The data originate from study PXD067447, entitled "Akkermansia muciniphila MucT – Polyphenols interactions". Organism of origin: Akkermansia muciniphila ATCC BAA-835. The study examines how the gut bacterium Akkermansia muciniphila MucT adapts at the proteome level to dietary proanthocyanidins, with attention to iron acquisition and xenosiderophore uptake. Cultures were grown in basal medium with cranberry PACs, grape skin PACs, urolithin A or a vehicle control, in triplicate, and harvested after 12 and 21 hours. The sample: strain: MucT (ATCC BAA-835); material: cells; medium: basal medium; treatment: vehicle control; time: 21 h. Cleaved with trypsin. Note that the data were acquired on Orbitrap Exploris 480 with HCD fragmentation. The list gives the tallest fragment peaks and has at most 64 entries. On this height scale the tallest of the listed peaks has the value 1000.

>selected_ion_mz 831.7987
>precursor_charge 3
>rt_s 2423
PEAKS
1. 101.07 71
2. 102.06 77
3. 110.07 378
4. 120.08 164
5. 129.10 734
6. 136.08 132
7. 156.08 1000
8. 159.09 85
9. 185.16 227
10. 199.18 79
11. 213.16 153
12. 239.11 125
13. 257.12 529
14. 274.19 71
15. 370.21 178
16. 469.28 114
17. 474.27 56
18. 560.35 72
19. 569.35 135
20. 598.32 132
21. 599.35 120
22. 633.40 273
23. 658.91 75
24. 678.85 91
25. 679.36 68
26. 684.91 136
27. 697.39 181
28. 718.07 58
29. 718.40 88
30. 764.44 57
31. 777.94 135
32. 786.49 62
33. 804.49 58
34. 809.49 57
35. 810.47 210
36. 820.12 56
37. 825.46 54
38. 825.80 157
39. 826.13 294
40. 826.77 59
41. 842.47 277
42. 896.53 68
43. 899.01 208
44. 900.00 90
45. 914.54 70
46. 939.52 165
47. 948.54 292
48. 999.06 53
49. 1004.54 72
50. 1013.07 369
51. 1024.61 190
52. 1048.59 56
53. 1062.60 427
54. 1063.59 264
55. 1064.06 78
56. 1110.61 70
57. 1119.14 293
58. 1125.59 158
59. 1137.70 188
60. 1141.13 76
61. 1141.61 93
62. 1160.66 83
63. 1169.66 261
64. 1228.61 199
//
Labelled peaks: 156.08 is y1, 257.12 is y2, 370.21 is y3, 469.28 is y4, 598.32 is y5, 697.39 is y6, 810.47 is y7, 939.52 is y8, 1125.59 is y9, 1228.61 is y10, 678.85 is y11(2+), 718.07 is y18(3+), 1141.13 is y19(2+), 213.16 is b2, 599.35 is b5, 809.49 is b7, 896.53 is b8, 1024.61 is b9, 1137.70 is b10, 569.35 is b10(2+), 633.40 is b11(2+), 684.91 is b12(2+), 777.94 is b13(2+), 842.47 is b14(2+), 899.01 is b15(2+), 948.54 is b16(2+), 1013.07 is b17(2+), 1062.60 is b18(2+), 1119.14 is b19(2+), 1169.66 is b20(2+), 239.11 is y2-18, 560.35 is b10-18(2+), 1004.54 is b17-17(2+), 1160.66 is b20-18(2+), 185.16 is a2, 825.80 is prec-18(3+), 826.13 is prec-17(3+), 102.06 is imm(E), 110.07 is imm(H), 159.09 is imm(W), 718.40 is y18(3+) 13C
Top candidate: IVETRPLSKLKCWELVEVLTH [99%]
Mods: none
Molecular formula: C114H189N29O31S
Calculated mass: 2492.3825 Da
Mass error: -3.3 ppm
Intensity explained: 76%
Cleavages seen: 17 of 20
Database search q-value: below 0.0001
Precursor neutral mass: 2492.374 Da
Residues the ladder does not order: I1-V2, T4-R5, P6-L7